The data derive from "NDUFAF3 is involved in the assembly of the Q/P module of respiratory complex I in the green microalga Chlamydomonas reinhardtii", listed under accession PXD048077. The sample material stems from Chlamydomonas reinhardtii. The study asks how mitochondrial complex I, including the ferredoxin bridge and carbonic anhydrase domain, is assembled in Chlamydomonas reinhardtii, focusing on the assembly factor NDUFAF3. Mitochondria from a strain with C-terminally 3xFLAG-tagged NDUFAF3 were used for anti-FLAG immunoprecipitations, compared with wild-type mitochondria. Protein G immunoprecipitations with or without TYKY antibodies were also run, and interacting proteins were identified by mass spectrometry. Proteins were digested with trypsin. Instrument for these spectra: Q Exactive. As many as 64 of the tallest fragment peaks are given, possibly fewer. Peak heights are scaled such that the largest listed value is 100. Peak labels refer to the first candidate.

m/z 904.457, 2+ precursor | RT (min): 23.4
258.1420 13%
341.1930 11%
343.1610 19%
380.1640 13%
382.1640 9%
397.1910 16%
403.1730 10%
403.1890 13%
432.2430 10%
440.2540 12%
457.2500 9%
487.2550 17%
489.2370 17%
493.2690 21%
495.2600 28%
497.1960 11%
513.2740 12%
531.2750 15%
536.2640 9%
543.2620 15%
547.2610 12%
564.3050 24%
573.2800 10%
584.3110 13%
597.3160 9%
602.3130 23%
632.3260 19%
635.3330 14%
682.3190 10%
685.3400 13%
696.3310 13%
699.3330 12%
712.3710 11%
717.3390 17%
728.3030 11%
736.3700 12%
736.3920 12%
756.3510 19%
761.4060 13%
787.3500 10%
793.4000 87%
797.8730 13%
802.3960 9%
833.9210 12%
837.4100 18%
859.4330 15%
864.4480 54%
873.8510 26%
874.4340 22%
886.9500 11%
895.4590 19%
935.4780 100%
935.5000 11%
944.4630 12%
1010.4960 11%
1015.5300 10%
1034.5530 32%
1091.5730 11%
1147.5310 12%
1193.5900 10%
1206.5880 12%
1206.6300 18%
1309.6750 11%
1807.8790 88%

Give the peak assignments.
493.27: y5, 564.31: y6 +A, 635.33: y7 +A, 736.39: y8 +T, 793.40: y9 +G, 864.45: y10 +A, 935.48: y11 +A, 1034.55: y12 +V, 1091.57: y13 +G, 1206.59: y14 +D, 258.14: b3 +SGI, 531.28: b6 +TTA, 602.31: b7 +A, 717.34: b8 +D, 944.46: b11 +GVA, 513.27: b6-H2O, 584.31: b7-H2O, 699.33: b8-H2O, 756.35: b9-H2O, 895.46: precursor-H2O++, 343.16: ADGV internal

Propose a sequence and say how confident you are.
SGITTAADGVAAGTAATASSK (99%)

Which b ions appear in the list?
b3, b6, b7, b8 and b11.

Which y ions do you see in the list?
y5, y6, y7, y8, y9, y10, y11, y12, y13 and y14.

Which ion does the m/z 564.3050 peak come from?
m/z 564.3050 is assigned as y6, that is, the last 6 residues (ATASSK), charge 1+.